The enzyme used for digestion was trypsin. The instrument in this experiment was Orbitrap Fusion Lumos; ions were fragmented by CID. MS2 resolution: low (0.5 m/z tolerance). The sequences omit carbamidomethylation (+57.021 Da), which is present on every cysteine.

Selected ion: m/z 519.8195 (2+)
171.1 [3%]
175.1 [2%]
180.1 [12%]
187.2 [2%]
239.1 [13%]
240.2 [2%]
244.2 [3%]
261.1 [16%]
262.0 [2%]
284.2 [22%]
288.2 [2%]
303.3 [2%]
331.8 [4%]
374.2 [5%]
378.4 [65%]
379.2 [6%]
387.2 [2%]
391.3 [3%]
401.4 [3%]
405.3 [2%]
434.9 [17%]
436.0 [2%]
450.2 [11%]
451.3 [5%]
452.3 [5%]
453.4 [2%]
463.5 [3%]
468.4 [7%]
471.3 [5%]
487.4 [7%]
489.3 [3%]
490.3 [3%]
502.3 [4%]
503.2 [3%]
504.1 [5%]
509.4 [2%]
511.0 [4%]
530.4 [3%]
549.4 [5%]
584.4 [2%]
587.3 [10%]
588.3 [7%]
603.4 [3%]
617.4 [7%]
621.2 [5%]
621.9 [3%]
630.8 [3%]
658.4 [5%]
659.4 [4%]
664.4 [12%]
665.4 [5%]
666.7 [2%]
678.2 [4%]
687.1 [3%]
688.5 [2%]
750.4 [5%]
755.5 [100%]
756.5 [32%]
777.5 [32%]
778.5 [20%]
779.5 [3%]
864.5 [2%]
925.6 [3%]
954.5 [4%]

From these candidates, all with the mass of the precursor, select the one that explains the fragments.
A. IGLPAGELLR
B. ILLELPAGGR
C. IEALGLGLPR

The peptide is IGLPAGELLR (A). Match counts for b and y ions: 16 for A, 5 for B and 4 for C.

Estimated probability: 0.99
Peaks accounted for: 171.1 b2, 175.1 y1, 284.2 b3, 288.2 y2, 378.4 y7++, 401.4 y3, 434.9 y8++, 452.3 b5, 453.4 b5 isotope, 509.4 b6, 530.4 y4, 587.3 y5, 658.4 y6, 755.5 y7, 756.5 y7 isotope, 864.5 b9, 925.6 y9